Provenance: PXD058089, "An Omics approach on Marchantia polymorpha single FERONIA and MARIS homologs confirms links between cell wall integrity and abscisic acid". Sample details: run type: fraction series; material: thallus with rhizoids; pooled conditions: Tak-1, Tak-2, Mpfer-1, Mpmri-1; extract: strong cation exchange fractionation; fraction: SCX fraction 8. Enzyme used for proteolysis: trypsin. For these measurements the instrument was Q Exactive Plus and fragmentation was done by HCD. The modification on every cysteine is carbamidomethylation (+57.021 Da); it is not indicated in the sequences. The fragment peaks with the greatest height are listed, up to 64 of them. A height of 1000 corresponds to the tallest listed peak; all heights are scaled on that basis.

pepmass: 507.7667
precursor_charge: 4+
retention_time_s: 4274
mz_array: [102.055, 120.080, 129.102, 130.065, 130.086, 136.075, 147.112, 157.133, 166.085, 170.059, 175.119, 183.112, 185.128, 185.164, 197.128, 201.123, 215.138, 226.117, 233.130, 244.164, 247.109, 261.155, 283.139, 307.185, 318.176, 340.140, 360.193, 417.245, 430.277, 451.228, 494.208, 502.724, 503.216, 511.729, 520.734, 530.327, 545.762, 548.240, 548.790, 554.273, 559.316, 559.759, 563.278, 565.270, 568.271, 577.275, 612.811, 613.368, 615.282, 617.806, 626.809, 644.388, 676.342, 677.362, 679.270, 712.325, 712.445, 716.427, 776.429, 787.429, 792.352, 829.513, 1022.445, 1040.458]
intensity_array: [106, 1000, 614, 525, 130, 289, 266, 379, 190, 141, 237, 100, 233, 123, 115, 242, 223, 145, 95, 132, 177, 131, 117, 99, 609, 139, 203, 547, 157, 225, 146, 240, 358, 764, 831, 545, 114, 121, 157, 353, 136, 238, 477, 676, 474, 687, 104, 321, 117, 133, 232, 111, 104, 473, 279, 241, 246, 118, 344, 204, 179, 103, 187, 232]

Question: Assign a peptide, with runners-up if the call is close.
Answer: ELKDHTDSNIVVM(+15.99)LVGNK (prob. 0.99)

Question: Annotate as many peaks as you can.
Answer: a1 at 102.06, y1-H2O at 129.10, y1-NH3 at 130.09, y1 at 147.11, a2 at 215.14, int VM(+15.99) at 247.11, y2 at 261.16, y3 at 318.18, int VM(+15.99)L at 360.19, y4 at 417.25, b12^3 at 451.23, b9-H2O^2 at 511.73, b9^2 at 520.73, y5 at 530.33, b10-H2O^2 at 568.27, b10^2 at 577.28, y6-CH4SO at 613.37, b11-H2O^2 at 617.81, b11^2 at 626.81, b12^2 at 676.34, y6 at 677.36, y7 at 776.43, b9-H2O at 1022.45, b9 at 1040.46

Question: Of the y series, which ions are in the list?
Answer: y1, y2, y3, y4, y5, y6 and y7.

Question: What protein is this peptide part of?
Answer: Uncharacterized protein (AXG93_3084s1050, A0A176VMB7), residues 137 to 154 (shared; other genes: 1).